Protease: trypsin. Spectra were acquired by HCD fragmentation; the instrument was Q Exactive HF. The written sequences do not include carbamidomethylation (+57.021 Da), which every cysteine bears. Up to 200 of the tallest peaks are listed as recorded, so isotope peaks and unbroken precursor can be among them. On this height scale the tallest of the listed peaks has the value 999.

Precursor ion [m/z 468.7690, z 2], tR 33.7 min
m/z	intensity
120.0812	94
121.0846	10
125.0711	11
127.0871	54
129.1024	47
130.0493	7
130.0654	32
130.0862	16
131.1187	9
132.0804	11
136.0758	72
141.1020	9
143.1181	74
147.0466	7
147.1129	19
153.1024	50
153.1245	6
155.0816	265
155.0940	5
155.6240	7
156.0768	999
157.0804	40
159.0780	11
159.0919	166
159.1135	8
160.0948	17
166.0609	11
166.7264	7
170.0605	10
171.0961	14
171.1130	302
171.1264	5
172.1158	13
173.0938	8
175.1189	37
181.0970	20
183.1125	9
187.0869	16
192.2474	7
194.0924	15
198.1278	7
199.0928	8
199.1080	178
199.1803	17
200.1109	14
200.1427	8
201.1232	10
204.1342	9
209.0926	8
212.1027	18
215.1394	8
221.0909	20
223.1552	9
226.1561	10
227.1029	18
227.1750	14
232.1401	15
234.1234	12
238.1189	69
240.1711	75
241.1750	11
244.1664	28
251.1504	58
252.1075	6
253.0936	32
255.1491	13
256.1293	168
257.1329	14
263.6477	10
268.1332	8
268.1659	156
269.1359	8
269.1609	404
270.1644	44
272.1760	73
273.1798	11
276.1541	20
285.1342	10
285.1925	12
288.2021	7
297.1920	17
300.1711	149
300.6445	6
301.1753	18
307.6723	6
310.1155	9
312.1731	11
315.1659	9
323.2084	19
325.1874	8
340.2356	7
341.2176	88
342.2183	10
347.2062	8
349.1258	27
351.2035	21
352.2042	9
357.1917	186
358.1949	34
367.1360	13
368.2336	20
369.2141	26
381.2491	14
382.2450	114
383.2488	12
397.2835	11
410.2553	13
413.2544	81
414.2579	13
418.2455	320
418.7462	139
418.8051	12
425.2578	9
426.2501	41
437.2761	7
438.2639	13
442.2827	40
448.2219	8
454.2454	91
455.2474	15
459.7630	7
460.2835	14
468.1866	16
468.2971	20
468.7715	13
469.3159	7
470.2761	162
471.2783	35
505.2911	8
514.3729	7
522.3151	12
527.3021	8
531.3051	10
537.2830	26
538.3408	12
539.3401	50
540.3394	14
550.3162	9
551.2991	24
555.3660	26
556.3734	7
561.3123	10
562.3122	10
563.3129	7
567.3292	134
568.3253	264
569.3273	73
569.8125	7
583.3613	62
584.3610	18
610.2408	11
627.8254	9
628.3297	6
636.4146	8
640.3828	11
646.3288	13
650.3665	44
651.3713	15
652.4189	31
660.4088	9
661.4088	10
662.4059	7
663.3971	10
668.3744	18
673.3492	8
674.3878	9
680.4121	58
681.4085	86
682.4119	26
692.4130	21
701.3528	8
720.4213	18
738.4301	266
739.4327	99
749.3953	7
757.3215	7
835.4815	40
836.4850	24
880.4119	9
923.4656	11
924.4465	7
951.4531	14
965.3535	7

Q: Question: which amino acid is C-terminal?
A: H (histidine).

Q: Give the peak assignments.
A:
- 156.0768: y1
- 269.1609: y2
- 382.2450: y3
- 568.3253: y4
- 681.4085: y5
- 738.4301: y6
- 835.4815: y7
- 418.2455: y7++
- 199.1080: b2
- 256.1293: b3
- 369.2141: b4
- 668.3744: b6
- 251.1504: y2-H2O
- 550.3162: y4-H2O
- 181.0970: b2-H2O
- 238.1189: b3-H2O
- 351.2035: b4-H2O
- 537.2830: b5-H2O
- 650.3665: b6-H2O
- 171.1130: a2
- 341.2176: a4
- 640.3828: a6
- 459.7630: parent-H2O++
- 468.7715: parent++
- 127.0871: int PG-CO
- 155.0816: int PG
- 199.1803: int LL-CO
- 227.1750: int LL
- 268.1659: int PGI
- 272.1760: int IW-CO
- 300.1711: int IW
- 357.1917: int GIW
- 413.2544: int IWL
- 454.2454: int PGIW
- 470.2761: int GIWL
- 567.3292: int PGIWL
- 680.4121: int PGIWLL
- 159.0919: imm. W
- 157.0804: y1 isotope
- 160.0948: imm. W isotope
- 172.1158: a2 isotope
- 200.1109: b2 isotope
- 257.1329: b3 isotope
- 270.1644: y2 isotope
- 273.1798: int IW-CO isotope
- 301.1753: int IW isotope
- 342.2183: a4 isotope
- 352.2042: b4-H2O isotope
- 358.1949: int GIW isotope
- 383.2488: y3 isotope
- 414.2579: int IWL isotope
- 418.7462: y7++ isotope
- 455.2474: int PGIW isotope
- 471.2783: int GIWL isotope
- 569.3273: y4 isotope
- 651.3713: b6-H2O isotope
- 682.4119: y5 isotope
- 739.4327: y6 isotope
- 836.4850: y7 isotope

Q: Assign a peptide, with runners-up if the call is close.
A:
- TPGIWLLH (99%)